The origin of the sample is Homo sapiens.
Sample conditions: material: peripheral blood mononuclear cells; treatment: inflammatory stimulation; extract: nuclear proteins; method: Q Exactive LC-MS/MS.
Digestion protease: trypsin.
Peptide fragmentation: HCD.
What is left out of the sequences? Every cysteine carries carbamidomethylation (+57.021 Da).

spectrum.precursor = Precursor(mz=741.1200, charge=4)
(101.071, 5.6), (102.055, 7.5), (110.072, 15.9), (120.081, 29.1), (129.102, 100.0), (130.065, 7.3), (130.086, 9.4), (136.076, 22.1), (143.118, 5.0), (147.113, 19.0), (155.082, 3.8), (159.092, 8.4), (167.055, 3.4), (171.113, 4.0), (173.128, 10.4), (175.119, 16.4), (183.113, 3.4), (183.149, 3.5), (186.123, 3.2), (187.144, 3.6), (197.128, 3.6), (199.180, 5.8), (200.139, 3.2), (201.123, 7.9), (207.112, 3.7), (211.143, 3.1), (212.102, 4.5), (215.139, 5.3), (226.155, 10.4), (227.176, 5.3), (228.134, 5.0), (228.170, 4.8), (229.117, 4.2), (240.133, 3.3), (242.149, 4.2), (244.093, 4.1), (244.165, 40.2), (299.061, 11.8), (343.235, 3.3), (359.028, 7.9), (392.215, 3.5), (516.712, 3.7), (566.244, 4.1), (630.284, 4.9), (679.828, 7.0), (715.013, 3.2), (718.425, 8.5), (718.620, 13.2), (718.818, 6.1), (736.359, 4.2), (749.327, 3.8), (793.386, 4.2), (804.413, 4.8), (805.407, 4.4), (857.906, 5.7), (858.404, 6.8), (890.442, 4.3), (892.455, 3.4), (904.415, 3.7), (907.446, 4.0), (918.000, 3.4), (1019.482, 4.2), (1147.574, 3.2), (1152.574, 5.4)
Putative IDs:
* VKAFDRHCNMVLENVKEMWTEVPK via the M+1 peak (highly likely)
Modifications: only the fixed ones
Monoisotopic mass: 2959.4507 Da
Bonds covered: 11 of 23
Protein's organism: Homo sapiens
Measured neutral mass: 2960.451 Da (M+1 peak)
Order not shown by the fragments: V1-K2, A3-M10, E13-N14, M18-E21
Assigned peaks: y1 at 147.113; y2 at 244.165; y3 at 343.235; y7 at 890.442; y8 at 1019.482; y9 at 1147.574; b2 at 228.170; b10(2+) at 630.284; b11(2+) at 679.828; b12(2+) at 736.359; b14(2+) at 857.906; b15(2+) at 907.446; y1-18 at 129.102; y1-17 at 130.086; y2-18 at 226.155; y13-17(2+) at 793.386; b2-17 at 211.143; immonium E at 102.055; immonium H at 110.072; immonium F at 120.081; immonium W at 159.092; b14(2+) 13C at 858.404